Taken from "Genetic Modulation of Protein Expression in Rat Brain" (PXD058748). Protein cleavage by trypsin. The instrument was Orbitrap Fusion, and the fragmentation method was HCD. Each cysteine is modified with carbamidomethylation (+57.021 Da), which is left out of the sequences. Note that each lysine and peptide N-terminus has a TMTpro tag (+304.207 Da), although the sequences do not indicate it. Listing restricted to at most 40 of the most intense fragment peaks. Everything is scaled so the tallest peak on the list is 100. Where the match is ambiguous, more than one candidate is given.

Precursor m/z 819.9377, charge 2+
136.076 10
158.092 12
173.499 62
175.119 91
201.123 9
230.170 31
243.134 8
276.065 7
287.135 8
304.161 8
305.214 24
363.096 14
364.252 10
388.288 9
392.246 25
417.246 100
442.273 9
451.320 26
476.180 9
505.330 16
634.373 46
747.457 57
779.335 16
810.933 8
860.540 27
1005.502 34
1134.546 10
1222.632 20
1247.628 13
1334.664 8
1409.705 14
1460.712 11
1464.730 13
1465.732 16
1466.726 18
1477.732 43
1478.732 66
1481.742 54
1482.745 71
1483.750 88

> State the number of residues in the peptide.
11 amino acid residues.

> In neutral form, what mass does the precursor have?
It comes to 1637.861 Da, via (m/z − 1.00728) × 2.

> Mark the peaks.
175.119 is y1 +R; 304.161 is y2 +E; 417.246 is y3 +L; 779.335 is y6 +SCD; 1005.502 is y8 +LL; 1134.546 is y9 +E; 1247.628 is y10 +L; 392.246 is b1 +S; 505.330 is b2 +L; 634.373 is b3 +E; 747.457 is b4 +L; 860.540 is b5 +L; 1222.632 is b8 +SCD; 158.092 is y1-NH3; 287.135 is y2-NH3; 364.252 is a1; 810.933 is precursor-H2O(2+); 201.123 is int(LS); 243.134 is int(LE); 276.065 is int(CD); 363.096 is int(SCD); 476.180 is int(LSCD); 305.214 is whole tag

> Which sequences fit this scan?
  SLELLSCDLER: very high, 99%

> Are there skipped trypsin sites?
No missed sites.